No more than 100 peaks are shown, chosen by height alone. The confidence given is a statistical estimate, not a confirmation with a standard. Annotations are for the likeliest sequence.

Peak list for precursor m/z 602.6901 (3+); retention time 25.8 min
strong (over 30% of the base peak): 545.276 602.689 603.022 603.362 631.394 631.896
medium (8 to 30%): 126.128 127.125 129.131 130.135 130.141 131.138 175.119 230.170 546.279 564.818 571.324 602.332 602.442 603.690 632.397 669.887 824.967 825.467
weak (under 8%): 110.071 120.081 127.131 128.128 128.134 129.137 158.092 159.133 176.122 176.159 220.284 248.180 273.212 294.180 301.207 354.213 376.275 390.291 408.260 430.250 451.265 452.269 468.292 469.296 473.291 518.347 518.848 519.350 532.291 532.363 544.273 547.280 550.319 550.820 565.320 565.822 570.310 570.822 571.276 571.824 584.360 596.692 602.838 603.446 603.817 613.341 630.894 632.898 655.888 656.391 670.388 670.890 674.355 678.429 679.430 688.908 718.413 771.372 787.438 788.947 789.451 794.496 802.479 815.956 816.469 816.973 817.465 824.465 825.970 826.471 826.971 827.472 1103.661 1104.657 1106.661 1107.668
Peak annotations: 175.119 = y1 +R; 468.292 = y4 +PPV; 678.429 = y6 +PL; 518.347 = y7^2 +K(+229.16); 631.394 = y9^2 +PE; 688.908 = y10^2 +D; 301.207 = b1 +(+229.16)-A; 430.250 = b2 +E; 545.276 = b3 +D; 771.372 = b5 +PE; 564.818 = b6^2 +K(+229.16); 613.341 = b7^2 +P; 669.887 = b8^2 +L; 718.413 = b9^2 +P; 816.469 = b11^2 +PV; 158.092 = y1-NH3; 354.213 = y3-NH3; 451.265 = y4-NH3; 273.212 = a1; 602.689 = p^3; 294.180 = internal PPV; 584.360 = internal PEK(+229.16); 794.496 = internal PEK(+229.16)PL; 230.170 = tag ion; 126.128 = reporter ion; 127.125 = reporter ion; 127.131 = reporter ion; 128.128 = reporter ion; 128.134 = reporter ion; 129.131 = reporter ion; 129.137 = reporter ion; 130.135 = reporter ion; 130.141 = reporter ion; 131.138 = reporter ion; 176.122 = y1+i; 452.269 = y4-NH3+i; 469.296 = y4+i; 518.848 = y7^2+i; 519.350 = y7^2+2i; 546.279 = b3+i; 547.280 = b3+2i; 565.320 = b6^2+i; 565.822 = b6^2+2i; 603.022 = p^3+i; 603.362 = p^3+2i; 603.690 = p^3+3i; 631.896 = y9^2+i; 632.397 = y9^2+2i; 632.898 = y9^2+3i; 670.388 = b8^2+i; 670.890 = b8^2+2i; 679.430 = y6+i; 816.973 = b11^2+i
Match: (+229.16)-AEDPEK(+229.16)PLPPVR 0.99
Formula: C76[13C]8H138N18[15N]2O23 | Theoretical neutral mass: 1805.0453 Da | Precursor mass error: +1.8 ppm | Backbone bonds with an ion: 9 of 11 | Observed mass: 1805.048 Da | Order taken from the database: P4-E5, P10-V11

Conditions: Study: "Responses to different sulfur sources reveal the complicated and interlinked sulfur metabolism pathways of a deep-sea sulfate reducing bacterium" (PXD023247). The origin of the sample is Oceanidesulfovibrio marinus. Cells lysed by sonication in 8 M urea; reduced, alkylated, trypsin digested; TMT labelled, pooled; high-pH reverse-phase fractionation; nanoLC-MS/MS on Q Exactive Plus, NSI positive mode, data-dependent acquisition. Recorded for this sample: run type: fraction series; strain: CS1; material: cells. The enzyme used for digestion was trypsin. The spectra come from Q Exactive Plus, and fragmentation was by HCD.